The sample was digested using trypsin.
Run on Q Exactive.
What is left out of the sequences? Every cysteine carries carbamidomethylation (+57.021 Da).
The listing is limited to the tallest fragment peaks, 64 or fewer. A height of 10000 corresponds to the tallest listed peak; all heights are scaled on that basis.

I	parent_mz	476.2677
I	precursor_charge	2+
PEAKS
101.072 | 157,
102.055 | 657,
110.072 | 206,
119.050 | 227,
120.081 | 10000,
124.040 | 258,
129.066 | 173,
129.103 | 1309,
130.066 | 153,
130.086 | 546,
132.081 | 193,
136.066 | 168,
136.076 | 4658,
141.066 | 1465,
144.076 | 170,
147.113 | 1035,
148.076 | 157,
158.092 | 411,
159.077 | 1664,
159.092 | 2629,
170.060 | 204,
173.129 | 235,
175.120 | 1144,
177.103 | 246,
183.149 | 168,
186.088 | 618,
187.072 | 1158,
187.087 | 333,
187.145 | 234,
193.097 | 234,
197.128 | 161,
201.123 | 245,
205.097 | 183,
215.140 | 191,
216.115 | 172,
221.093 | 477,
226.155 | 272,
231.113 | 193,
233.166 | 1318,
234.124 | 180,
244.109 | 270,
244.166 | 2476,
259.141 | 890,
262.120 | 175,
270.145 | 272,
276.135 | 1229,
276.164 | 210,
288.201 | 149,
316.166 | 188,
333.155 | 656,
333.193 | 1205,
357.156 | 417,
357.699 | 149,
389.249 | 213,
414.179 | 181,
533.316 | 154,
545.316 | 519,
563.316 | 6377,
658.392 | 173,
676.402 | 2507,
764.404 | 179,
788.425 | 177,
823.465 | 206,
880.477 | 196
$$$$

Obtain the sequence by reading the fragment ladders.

The precursor's neutral mass is 950.521 Da, given m/z 476.2677 and charge 2+.

y ladder, read from the C-terminal end, beginning with water plus a proton (19.018):
y1 175.120: +156.102 = R
y2 276.164: +101.044 = T
y3 389.249: +113.085 = L/I
y5 563.316: +174.067 = tentatively S + S
y6 676.402: +113.086 = L/I
y7 823.465: +147.063 = F
y8 880.477: +57.012 = G
Delta (MH+ - last y): 71.05 = A

From a start of one proton (1.007), the b ions read from the N-terminal end:
b 129.066: +128.059 = a gap that may be Q, or A + G (this step gives no order)
b 276.135: +147.069 = F

These steps get as far as AGFL<gap 174.067>LTR, leaving the gaps open. Any L could be I.

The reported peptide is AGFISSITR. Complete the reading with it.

Gap 174.067 -> SS (174.064)
Whole peptide: calculated 950.519 Da, measured 950.521.

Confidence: 0.99
Annotated peaks:
m/z 120.081: Imm-F
m/z 563.316: y5
m/z 676.402: y6
m/z 276.135: b3
m/z 175.120: y1
m/z 259.141: y2-NH3
m/z 158.092: y1-NH3
m/z 177.103: int. GF-CO
m/z 201.123: int. IS
m/z 173.129: int. IS-CO
m/z 187.145: int. IT-CO
m/z 389.249: y3
m/z 276.164: y2
m/z 823.465: y7
m/z 880.477: y8
m/z 215.140: int. IT
m/z 205.097: int. GF
m/z 129.066: b2
m/z 658.392: y6-H2O
m/z 197.128: int. IT-H2O
m/z 101.072: a2